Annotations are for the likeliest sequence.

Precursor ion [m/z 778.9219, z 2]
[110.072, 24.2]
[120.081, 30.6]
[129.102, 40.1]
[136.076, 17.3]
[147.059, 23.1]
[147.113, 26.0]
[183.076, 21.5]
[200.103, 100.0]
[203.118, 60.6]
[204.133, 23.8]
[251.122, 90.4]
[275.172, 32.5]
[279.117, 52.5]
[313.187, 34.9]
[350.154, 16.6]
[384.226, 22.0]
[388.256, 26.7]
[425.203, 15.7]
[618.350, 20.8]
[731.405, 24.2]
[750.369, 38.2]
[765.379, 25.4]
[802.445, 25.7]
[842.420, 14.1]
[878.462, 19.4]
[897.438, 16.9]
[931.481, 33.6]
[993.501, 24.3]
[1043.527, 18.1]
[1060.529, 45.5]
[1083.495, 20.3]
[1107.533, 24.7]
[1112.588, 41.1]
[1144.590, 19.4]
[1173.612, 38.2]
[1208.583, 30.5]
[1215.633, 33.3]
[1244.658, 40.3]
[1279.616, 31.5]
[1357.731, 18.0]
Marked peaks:
y1-18 129.10
y1 147.11
b2-17 183.08
b2 200.10
y2 204.13
y3 275.17
b3 313.19
b4 384.23
y4 388.26
y7 731.41
y8 802.45
y9 931.48
y10 1060.53
y11 1173.61
y12 1244.66
y13 1357.73
Potential peptides:
1. AQIALEEASQQLAGK (prob. 99%)
Modifications: none
Formula: C66H113N19O24
Monoisotopic mass: 1555.8206 Da
Precursor mass error: +5.6 ppm
Explained intensity: 44%
Backbone bonds with an ion: 11 of 14
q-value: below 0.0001
Measured neutral mass: 1555.829 Da
Residues whose order the peaks leave open: A1-Q2, S9-Q11

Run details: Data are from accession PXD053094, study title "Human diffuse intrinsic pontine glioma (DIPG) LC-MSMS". The material is from Homo sapiens. Conditions of this sample: material: anti-Flag immunoprecipitate from whole-cell lysate; extract: Flag affinity pull-down, SDS-PAGE gel bands. enzyme=trypsin. Which instrument and fragmentation? Q Exactive HF and HCD.